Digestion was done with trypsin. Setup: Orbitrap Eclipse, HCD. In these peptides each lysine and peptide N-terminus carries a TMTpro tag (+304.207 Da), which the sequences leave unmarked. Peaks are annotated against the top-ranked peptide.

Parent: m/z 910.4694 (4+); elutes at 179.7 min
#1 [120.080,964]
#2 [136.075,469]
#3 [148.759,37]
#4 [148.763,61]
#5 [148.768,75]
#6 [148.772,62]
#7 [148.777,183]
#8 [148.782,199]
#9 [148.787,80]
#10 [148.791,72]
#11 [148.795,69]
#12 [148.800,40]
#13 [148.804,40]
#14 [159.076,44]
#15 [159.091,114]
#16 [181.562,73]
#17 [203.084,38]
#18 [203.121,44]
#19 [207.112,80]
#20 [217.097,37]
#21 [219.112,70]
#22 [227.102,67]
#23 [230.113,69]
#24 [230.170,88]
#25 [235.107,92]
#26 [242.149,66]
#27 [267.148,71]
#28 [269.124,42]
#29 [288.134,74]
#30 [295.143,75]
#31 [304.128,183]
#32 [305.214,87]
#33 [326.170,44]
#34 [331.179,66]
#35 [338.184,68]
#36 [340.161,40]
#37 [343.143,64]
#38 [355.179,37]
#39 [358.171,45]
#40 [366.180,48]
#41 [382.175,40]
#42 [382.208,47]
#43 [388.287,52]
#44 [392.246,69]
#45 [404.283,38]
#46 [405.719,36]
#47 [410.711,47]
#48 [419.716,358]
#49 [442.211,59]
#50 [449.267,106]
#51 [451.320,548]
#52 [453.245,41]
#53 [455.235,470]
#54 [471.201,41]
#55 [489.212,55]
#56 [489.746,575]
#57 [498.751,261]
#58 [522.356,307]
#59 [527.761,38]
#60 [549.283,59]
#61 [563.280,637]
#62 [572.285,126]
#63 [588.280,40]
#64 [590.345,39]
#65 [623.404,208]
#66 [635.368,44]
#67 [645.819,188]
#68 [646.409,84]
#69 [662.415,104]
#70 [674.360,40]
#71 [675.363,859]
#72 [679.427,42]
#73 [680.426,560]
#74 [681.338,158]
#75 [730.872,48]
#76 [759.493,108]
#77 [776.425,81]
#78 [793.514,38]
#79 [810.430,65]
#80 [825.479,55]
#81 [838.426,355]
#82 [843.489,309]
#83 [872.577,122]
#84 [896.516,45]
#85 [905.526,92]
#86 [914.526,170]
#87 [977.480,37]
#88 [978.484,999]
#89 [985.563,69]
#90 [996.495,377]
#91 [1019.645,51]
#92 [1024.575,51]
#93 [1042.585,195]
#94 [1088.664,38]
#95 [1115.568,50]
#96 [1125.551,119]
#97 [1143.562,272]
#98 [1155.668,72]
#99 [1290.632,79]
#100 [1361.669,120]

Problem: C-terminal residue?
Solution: K = lysine.

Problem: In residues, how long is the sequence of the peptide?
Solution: Number of residues: 31.

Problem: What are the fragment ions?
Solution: 978.484 b7-18, 120.080 Imm-F, 675.363 b4, 680.426 y4, 451.320 y1, 136.075 Imm-Y, 996.495 b7, 838.426 b5, 843.489 y5, 522.356 y2, 1143.562 b8, 623.404 y3, 1042.585 y8, 914.526 y6, 1361.669 b10, 1125.551 b8-18, 449.267 b2, 662.415 y4-18, 235.107 internal YA, 305.214 cleaved tag, 207.112 internal YA-28, 1290.632 b9, 295.143 internal FF, 1155.668 y9, 267.148 internal FF-28, 219.112 internal FA, 392.246 b1, 230.113 internal ASA, 985.563 y7, 227.102 internal PE, 242.149 internal ALG, 810.430 a5, 825.479 y5-18, 1024.575 y8-18, 1115.568 a8, 366.180 internal FFA, 896.516 y6-18, 159.076 internal AS, 382.175 internal SFF, 203.084 internal AM

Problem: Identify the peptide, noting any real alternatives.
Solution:
#1 SGPEYASFFAVMGASAAMVFSALGAAYGTAK 99%

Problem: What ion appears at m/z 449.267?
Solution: At m/z 449.267: b2, corresponding to the first 2 residues (SG), charge 1+.